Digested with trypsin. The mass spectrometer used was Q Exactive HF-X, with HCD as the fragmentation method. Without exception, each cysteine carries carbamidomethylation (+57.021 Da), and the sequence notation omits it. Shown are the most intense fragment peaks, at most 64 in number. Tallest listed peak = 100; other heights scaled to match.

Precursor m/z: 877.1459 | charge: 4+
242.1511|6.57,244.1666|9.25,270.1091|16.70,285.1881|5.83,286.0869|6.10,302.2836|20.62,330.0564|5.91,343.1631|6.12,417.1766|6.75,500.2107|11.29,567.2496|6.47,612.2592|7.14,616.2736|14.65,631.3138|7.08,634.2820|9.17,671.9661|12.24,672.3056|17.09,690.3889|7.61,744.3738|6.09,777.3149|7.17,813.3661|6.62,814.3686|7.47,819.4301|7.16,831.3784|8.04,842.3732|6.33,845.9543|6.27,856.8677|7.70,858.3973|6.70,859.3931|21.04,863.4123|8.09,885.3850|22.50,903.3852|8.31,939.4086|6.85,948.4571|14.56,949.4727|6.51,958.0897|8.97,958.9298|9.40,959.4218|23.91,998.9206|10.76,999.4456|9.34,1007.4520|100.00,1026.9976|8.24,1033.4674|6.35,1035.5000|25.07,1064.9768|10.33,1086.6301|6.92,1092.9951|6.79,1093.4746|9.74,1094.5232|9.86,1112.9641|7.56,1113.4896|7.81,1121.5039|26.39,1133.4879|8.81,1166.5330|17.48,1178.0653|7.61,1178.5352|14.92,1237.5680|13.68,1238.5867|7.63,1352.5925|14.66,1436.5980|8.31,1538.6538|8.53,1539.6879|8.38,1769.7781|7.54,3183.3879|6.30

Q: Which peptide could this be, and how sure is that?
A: NVEGSFPGDFTLGGNPFGSSWDAMSEETQASKR
Assignment confidence: confident
Alternatives: none

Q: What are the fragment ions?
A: y6 = 690.3889; y7 = 819.4301; y8 = 948.4571; y9 = 1035.5000; y10 = 1166.5330; y11 = 1237.5680; y12 = 1352.5925; y14(2+) = 813.3661; y15(2+) = 856.8677; y16 = 1769.7781; y16(2+) = 885.3850; y17(2+) = 958.9298; y18(2+) = 1007.4520; y18(3+) = 671.9661; y20(2+) = 1092.9951; y21(2+) = 1121.5039; y27(3+) = 958.0897; b3 = 343.1631; b6 = 634.2820; b9 = 903.3852; y18-NH3(2+) = 998.9206; y21-NH3(2+) = 1112.9641; b6-H2O = 616.2736; b11-H2O = 1133.4879; internal PGD = 270.1091; internal FPGD = 417.1766; y18(3+) iso1 = 672.3056

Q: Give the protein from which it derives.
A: Light harvesting complex protein (LHCP48, D8LNK6), residues 145 to 177; it is shared, with other genes numbering 14.

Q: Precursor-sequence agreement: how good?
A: The m/z should be 877.1455 in theory, so the error is +0.5 ppm.

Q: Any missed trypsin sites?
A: Total missed: 1 (after K32).